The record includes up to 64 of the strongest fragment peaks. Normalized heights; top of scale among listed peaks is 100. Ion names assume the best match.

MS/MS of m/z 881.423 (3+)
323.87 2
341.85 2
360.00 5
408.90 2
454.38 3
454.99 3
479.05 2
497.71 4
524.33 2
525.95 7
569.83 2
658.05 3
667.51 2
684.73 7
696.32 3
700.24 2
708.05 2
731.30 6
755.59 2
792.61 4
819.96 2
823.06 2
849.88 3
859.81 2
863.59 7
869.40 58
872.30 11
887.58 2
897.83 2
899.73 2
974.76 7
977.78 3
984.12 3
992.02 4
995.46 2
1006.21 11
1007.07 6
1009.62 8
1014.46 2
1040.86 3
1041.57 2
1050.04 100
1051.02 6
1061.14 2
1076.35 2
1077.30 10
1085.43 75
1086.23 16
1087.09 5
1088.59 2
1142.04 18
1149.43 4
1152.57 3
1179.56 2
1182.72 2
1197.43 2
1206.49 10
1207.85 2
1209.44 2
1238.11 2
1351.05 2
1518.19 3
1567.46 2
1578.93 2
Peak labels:
360.00  b3
897.83  b16^2
1006.21  y17^2
1050.04  y18^2
1077.30  y19-17^2
1085.43  y19^2
1142.04  y20^2
1206.49  y21^2
Match: ETELASGNIDMIWNGYSITDERK
Chance of being right: 90%
Elemental formula: C113H176N30O41S
Theoretical neutral mass: 2641.2330 Da
Backbone bonds with an ion: 6 of 22
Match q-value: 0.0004
Observed mass: 2641.247 Da
Order not shown by the fragments: E1-T2, G7-Y16, S17-K23

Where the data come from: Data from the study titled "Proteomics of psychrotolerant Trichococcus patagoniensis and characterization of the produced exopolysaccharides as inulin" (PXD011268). The biological source of the sample is Trichococcus patagoniensis. Sample conditions: strain: DSM 18806T; material: cells; treatment: growth at 30 °C; extract: French press lysate, in-gel tryptic digest; fraction: gel slice c. enzyme=trypsin. Fragmentation: CID; instrument: LTQ Orbitrap. Fragment masses are of low resolution, good to about 0.5 m/z.